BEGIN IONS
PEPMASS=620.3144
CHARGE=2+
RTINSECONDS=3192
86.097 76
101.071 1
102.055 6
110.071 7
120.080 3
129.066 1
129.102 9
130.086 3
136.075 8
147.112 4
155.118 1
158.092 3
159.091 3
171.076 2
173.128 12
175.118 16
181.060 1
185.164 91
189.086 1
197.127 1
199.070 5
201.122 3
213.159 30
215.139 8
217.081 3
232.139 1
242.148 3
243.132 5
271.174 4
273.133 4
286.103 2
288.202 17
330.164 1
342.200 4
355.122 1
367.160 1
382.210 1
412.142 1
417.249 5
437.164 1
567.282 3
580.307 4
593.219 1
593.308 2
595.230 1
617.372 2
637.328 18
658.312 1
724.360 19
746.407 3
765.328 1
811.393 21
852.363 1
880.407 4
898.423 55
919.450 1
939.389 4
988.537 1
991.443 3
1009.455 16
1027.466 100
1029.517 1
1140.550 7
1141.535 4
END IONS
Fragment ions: 175.118 = y1, 288.202 = y2, 580.307 = y4, 637.328 = y5, 724.360 = y6, 811.393 = y7, 898.423 = y8, 1027.466 = y9, 1140.550 = y10, 213.159 = b2, 342.200 = b3, 158.092 = y1-NH3, 271.174 = y2-NH3, 880.407 = y8-H2O, 1009.455 = y9-H2O, 185.164 = a2, 189.086 = internal ES-CO, 199.070 = internal ES-H2O, 215.139 = internal IE-CO, 217.081 = internal ES, 243.132 = internal IE, 330.164 = internal IES, 437.164 = internal SGYE, 86.097 = imm. L/I, 102.055 = imm. E, 136.075 = imm. Y
Proposed peptide: VIESSSGYELR (confidence 99%)
Modified residues: none | Chemical formula: C53H86N14O20 | Calculated mass: 1238.6143 Da | Precursor error: -0.0 ppm | Share of listed intensity explained: 84% | Bonds covered: 9 of 10 | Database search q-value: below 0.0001 | Source protein: Heme-binding protein 2 (MEDL_12342, A0A8S3QLT2) | Precursor neutral mass: 1238.614 Da | Order not fixed by the main ion series: Y8-E9

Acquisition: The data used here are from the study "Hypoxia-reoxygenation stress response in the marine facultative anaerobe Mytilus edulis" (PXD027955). Sampled organism(s): Mytilus edulis. The protein sample was treated with trypsin for digestion. MS used: Q Exactive.